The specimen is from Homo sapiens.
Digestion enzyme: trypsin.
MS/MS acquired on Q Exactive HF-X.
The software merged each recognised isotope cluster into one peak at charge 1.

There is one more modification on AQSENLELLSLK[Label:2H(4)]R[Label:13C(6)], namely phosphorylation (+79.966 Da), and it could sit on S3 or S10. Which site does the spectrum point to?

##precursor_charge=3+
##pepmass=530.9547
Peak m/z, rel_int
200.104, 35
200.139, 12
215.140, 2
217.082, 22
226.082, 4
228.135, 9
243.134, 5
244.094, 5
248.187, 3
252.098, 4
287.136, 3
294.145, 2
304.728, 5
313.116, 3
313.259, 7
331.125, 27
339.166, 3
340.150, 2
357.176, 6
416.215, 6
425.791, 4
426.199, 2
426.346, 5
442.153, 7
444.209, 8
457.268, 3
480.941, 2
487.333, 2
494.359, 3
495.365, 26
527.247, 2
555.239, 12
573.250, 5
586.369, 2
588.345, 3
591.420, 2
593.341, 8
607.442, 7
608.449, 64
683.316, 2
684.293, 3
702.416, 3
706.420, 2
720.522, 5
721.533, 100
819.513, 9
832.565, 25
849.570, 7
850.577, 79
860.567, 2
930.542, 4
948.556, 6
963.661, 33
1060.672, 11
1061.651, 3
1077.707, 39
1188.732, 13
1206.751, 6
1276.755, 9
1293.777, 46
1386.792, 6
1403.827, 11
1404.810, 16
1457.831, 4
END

The evidence from y4 at 593.341, y6 at 819.513 and y7 at 948.556 fits S10 and not S3. AQSENLELLS[Phospho]LK[Label:2H(4)]R[Label:13C(6)], modified at S10.

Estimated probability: 99%
Annotated peaks: 721.533 = y6-H3PO4; 850.577 = y7-H3PO4; 608.449 = y5-H3PO4; 1293.777 = y11-H3PO4; 1077.707 = y9-H3PO4; 200.104 = b2; 963.661 = y8-H3PO4; 331.125 = SEN internal; 495.365 = y4-H3PO4; 217.082 = SE internal; 200.139 = NL-CO internal; 228.135 = NL internal; 819.513 = y6; 593.341 = y4; 444.209 = SENL internal; 313.259 = y2; 1206.751 = y10-H3PO4; 357.176 = ENL internal; 948.556 = y7; 426.346 = y3; 304.728 = y5-H3PO4^2; 243.134 = LE internal; 244.094 = EN internal; 425.791 = y7-H3PO4^2; 226.082 = EN-H2O internal; 930.542 = y7-H2O; 339.166 = ENL-H2O internal; 248.187 = y4-H3PO4^2; 313.116 = SEN-H2O internal; 287.136 = b3; 588.345 = y9^2; 1061.651 = y8; 215.140 = LE-CO internal; 706.420 = y5